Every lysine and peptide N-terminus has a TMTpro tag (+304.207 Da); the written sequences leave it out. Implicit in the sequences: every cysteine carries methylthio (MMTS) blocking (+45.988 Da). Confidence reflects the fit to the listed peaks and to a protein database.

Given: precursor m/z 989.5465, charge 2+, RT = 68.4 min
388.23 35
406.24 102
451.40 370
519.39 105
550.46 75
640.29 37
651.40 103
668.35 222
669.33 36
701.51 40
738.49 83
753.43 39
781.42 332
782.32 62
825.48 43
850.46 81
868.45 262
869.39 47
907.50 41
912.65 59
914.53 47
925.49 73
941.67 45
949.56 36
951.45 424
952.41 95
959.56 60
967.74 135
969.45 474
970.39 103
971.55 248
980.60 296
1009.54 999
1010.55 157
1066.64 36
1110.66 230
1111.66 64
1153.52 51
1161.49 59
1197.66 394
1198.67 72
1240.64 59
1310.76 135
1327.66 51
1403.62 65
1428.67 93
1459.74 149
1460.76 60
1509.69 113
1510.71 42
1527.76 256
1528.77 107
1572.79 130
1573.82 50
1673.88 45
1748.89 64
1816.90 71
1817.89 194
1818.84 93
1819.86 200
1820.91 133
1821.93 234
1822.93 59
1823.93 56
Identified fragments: b1 (406.24) | y1 (451.40) | b2 (519.39) | y2 (550.46) | a3 (640.29) | y3 (651.40) | b3 (668.35) | b3 isotope (669.33) | y4 (738.49) | a4 (753.43) | b4 (781.42) | b4 isotope (782.32) | y5 (825.48) | b5-H2O (850.46) | b5 (868.45) | b5 isotope (869.39) | y6 (912.65) | b6-H2O (951.45) | b6-H2O isotope (952.41) | b6 (969.45) | b6 isotope (970.39) | prec-H2O^2 (980.60) | y7 (1009.54) | y7 isotope (1010.55) | b7 (1066.64) | y8 (1110.66) | y8 isotope (1111.66) | b8 (1153.52) | y9 (1197.66) | y9 isotope (1198.67) | b9 (1240.64) | y10 (1310.76) | b10 (1327.66) | b11 (1428.67) | y11 (1459.74) | y11 isotope (1460.76) | b12-H2O (1509.69) | b12-H2O isotope (1510.71) | b12 (1527.76) | b12 isotope (1528.77) | y12 (1572.79) | y12 isotope (1573.82)
Leading candidate: TLCLSTPSSSTVK, 0.99
Chemical formula: C72[13C]14H150N16[15N]4O27S2
Calculated mass: 1977.0772 Da
Mass error: +0.6 ppm
Bond coverage: 12 of 12
Source protein: Histone-lysine N-methyltransferase 2A (KMT2A, Q03164)
Neutral mass: 1977.078 Da

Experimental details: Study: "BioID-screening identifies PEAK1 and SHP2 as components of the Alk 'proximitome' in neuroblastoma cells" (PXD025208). Sample species: Homo sapiens. Sample details: strain: neuroblastoma cell line expressing inducible ALK-BirA*; material: cells; extract: streptavidin pull-down of biotinylated proteins. The protease here was trypsin. Data were collected with CID fragmentation on Orbitrap Fusion Lumos. Expect fragment mass errors of up to 0.5 m/z.